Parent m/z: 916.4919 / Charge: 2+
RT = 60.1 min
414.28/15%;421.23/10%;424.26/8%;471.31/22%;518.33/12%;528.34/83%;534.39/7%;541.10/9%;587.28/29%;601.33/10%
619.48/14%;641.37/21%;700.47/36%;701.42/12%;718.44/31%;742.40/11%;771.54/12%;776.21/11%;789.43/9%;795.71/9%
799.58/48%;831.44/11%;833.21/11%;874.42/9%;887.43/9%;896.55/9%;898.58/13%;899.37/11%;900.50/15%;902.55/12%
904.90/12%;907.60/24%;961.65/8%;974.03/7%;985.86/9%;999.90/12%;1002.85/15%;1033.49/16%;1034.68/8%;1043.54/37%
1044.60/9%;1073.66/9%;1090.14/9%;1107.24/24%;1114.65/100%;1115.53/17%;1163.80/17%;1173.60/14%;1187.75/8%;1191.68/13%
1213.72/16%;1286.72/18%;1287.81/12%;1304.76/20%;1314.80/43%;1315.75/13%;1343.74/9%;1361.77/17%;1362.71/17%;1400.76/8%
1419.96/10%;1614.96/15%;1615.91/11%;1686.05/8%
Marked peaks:
* 414.28 = y4
* 471.31 = y5
* 518.33 = b5
* 528.34 = y6
* 601.33 = b6-H2O
* 619.48 = b6
* 641.37 = y7
* 700.47 = b7-H2O
* 701.42 = b7-H2O 13C
* 718.44 = b7
* 742.40 = y8
* 771.54 = b8-H2O
* 789.43 = b8
* 799.58 = y9
* 831.44 = y17++
* 896.55 = y10-H2O
* 900.50 = b9-H2O
* 907.60 = precursor-H2O++
* 1033.49 = b10
* 1034.68 = b10 13C
* 1043.54 = y11
* 1044.60 = y11 13C
* 1114.65 = y12
* 1115.53 = y12 13C
* 1173.60 = b12-H2O
* 1191.68 = b12
* 1213.72 = y13
* 1286.72 = b13-H2O
* 1287.81 = b13-H2O 13C
* 1304.76 = b13
* 1314.80 = y14
* 1315.75 = y14 13C
* 1343.74 = b14-H2O
* 1361.77 = b14
* 1362.71 = b14 13C
* 1400.76 = b15-H2O
* 1614.96 = b17
* 1615.91 = b17 13C
* 1686.05 = b18
Peptide: GLAYITVAEDGTLGGPVAK, 99%
Modified residues: none
Elemental formula: C82H134N20O27
Mass error: -1.9 ppm
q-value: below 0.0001
Protein: Aspartate--tRNA(Asp/Asn) ligase (aspS, U1FEL5)
Organism: Cutibacterium granulosum

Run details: The sample was sourced from Cutibacterium granulosum DSM 20700. The peptides result from digestion with trypsin. Instrument = Orbitrap Fusion Lumos; fragmentation = CID. Fragment m/z values are accurate only to about 0.5.